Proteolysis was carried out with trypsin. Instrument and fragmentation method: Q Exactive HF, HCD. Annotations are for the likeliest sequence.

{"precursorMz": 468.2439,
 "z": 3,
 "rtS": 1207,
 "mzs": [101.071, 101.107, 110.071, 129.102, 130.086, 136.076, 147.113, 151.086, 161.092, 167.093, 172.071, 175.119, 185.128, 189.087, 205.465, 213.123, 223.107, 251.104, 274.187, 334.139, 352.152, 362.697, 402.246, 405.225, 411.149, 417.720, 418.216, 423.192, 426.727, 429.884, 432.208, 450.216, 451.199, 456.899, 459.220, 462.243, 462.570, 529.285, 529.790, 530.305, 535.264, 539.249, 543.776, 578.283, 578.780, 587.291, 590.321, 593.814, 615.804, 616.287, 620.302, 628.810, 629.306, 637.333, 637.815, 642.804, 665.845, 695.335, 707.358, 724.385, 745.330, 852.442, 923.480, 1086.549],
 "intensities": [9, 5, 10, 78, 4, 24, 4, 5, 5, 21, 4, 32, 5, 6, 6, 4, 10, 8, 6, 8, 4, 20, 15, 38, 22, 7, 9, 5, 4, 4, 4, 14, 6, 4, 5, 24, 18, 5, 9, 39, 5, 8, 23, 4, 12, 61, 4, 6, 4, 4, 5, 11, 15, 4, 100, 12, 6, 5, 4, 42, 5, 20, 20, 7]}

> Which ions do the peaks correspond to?
y1 +R (175.119); y2 +V (274.187); y3 +Q (402.246); y4 +Q (530.305); y5 +H[Carbamidomethyl] (724.385); y5(2+) (362.697); y6 +Q (852.442); y6(2+) (426.727); y7 +A (923.480); y7(2+) (462.243); y8 +Y (1086.549); y8(2+) (543.776); y9(2+) +S (587.291); y10(2+) +T (637.815); y5-17 (707.358); y6-17(2+) (418.216); y8-17(2+) (535.264); y9-18(2+) (578.283); y9-17(2+) (578.780); y10-18(2+) (628.810); y10-17(2+) (629.306); b2-17 (213.123); a1 (101.107); parent-17(3+) (462.570); int(TS-28) (161.092); int(TS) (189.087); int(SY-28) (223.107); int(SY) (251.104); int(TSY-18) (334.139); int(TSY) (352.152); imm. Q (101.071); imm. H (110.071); imm. Y (136.076)

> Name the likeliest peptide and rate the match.
1. KTSYAQH[Carbamidomethyl]QQVR (confidence 90%)

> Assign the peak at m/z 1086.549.
For m/z 1086.549, the assignment is y8: the last 8 residues (YAQHQQVR), charge 1+.

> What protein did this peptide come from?
Small ribosomal subunit protein eS1 (RPS3A, P61247), residues 152 to 162.